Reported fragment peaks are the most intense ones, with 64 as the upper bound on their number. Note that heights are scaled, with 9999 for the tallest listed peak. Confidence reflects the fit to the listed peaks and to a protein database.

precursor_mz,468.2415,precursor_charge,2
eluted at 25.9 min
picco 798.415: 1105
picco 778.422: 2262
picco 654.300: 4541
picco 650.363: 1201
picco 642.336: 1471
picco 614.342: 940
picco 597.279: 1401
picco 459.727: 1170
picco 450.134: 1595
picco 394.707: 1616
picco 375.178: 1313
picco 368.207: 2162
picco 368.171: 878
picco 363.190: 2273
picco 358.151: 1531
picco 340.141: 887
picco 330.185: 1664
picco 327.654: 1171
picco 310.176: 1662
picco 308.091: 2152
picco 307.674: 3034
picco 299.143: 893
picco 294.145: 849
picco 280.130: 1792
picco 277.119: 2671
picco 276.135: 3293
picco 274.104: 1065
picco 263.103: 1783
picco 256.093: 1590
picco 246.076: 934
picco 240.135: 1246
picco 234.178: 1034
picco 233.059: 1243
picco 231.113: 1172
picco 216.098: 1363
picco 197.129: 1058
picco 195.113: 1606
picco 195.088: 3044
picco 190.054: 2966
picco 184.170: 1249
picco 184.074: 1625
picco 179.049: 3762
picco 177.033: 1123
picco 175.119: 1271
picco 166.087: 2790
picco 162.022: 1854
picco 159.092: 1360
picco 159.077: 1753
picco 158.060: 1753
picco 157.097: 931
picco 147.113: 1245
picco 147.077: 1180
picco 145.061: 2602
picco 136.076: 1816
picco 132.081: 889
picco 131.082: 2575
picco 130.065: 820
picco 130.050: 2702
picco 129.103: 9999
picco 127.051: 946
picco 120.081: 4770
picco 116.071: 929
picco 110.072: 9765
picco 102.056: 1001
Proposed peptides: {"HGYKGVQF": "99%"}
Molecular formula: C44H62N12O11 | Calculated mass: 934.4661 Da | Precursor error: +2.5 ppm | Share of listed intensity explained: 29% | Backbone bonds with an ion: 5 of 7 | Species: Mus musculus | Measured neutral mass: 934.468 Da
Assigned peaks:
110.072,Imm-H
120.081,Imm-F
136.076,Imm-Y
166.087,y1
195.088,b2
276.135,y2-H2O
277.119,y2-NH3
294.145,y2
340.141,b3-H2O
358.151,b3
459.727,precursor-NH3++
614.342,a6
642.336,b6
798.415,y7

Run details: The sample originates from Mus musculus. Measurement was carried out with no protease digestion. Fragmentation type: HCD.